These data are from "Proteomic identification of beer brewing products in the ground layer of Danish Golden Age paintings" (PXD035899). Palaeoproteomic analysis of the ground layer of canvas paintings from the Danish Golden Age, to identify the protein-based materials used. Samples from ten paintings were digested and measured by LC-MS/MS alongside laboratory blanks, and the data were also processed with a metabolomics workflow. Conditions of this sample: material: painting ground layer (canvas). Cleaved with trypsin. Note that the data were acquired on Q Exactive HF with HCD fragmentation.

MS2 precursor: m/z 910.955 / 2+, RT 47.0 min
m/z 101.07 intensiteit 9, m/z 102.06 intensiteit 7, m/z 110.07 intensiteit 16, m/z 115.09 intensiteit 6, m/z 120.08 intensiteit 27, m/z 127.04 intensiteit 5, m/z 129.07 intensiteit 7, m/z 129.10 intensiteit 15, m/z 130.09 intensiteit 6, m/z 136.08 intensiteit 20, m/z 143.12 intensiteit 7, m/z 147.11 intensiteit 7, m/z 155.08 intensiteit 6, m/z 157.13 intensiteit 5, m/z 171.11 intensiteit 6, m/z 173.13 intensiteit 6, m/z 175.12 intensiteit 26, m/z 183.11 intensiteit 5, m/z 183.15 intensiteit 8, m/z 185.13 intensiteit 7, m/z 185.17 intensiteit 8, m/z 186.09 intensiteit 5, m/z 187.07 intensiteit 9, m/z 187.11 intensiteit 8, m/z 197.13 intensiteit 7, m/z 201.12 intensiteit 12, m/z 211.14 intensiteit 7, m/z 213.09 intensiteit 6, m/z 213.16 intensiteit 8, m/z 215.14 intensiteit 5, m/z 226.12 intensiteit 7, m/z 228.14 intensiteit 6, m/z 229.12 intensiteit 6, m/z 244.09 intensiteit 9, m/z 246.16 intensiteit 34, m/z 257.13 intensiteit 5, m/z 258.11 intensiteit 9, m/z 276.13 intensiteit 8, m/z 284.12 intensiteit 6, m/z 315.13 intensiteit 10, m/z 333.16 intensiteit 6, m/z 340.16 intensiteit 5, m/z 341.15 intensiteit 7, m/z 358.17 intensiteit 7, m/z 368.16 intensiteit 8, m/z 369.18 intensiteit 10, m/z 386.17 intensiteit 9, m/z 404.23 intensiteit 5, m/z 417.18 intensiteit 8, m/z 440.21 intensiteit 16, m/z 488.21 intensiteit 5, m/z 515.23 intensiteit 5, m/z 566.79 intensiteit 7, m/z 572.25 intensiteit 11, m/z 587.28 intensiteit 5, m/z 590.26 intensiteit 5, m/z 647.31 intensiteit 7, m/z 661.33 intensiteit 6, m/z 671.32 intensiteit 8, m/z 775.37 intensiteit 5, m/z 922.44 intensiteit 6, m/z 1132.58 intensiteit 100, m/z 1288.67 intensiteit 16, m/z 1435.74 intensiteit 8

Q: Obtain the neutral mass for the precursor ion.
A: 1819.895 Da, the result of (m/z minus 1.00728) times 2.

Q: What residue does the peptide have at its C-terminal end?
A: Arginine [R].

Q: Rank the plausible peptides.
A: AGEGAFGVPLFQAQSDAR (near certain, 99%)

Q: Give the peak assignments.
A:
* 1132.58 = y10
* 246.16 = y2
* 120.08 = F immonium
* 175.12 = y1
* 1288.67 = y12
* 572.25 = b7-H2O
* 315.13 = b4
* 244.09 = int GEG
* 258.11 = b3
* 187.07 = int GE
* 386.17 = b5
* 101.07 = a2
* 671.32 = b8-H2O
* 368.16 = b5-H2O
* 183.15 = int PL-CO
* 276.13 = int FQ
* 1435.74 = y13
* 211.14 = int PL
* 647.31 = y6
* 566.79 = y10^2
* 197.13 = int VP
* 129.07 = b2
* 358.17 = a5
* 102.06 = E immonium
* 333.16 = int GAFG
* 922.44 = y8
* 775.37 = y7
* 590.26 = b7
* 515.23 = b6-H2O

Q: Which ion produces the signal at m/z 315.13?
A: At m/z 315.13: b4, corresponding to the first 4 residues (AGEG), charge 1+.